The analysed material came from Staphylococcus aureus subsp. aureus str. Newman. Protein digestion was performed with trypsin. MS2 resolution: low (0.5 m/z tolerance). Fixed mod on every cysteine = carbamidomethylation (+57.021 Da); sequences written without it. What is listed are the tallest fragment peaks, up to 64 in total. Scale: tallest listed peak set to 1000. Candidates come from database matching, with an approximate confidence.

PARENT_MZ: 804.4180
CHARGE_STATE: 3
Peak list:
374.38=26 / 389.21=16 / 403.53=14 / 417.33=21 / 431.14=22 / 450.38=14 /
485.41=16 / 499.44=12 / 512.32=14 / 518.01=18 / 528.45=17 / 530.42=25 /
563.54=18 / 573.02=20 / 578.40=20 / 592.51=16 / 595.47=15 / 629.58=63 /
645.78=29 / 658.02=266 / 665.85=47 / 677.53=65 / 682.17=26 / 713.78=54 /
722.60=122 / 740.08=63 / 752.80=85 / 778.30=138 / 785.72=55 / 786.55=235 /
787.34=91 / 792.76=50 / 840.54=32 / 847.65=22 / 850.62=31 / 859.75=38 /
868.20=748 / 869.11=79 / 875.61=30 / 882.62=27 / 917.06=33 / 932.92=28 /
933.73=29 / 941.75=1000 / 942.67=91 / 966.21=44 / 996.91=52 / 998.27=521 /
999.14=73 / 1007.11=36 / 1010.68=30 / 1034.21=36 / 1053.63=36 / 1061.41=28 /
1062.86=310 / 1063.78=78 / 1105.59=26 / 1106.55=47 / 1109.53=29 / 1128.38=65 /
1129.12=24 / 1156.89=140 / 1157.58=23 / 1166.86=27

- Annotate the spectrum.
  629.58 [y10(2+)], 658.02 [y11(2+)], 722.60 [y12(2+)], 786.55 [y13(2+)], 868.20 [y14(2+)], 941.75 [y15(2+)], 998.27 [y16(2+)], 1062.86 [y17(2+)], 752.80 [y18(3+)], 1156.89 [y19(2+)], 417.33 [b4], 530.42 [b5], 677.53 [b6], 840.54 [b7]

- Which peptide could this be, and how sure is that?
  VGMELFYQEGPQLINEIK(+8)ER(+10)
ID confidence: very strong

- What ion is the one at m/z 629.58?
  m/z 629.58 is y10(2+): the last 10 residues (PQLINEIKER), charge 2+.

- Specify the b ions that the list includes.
  b4, b5, b6 and b7.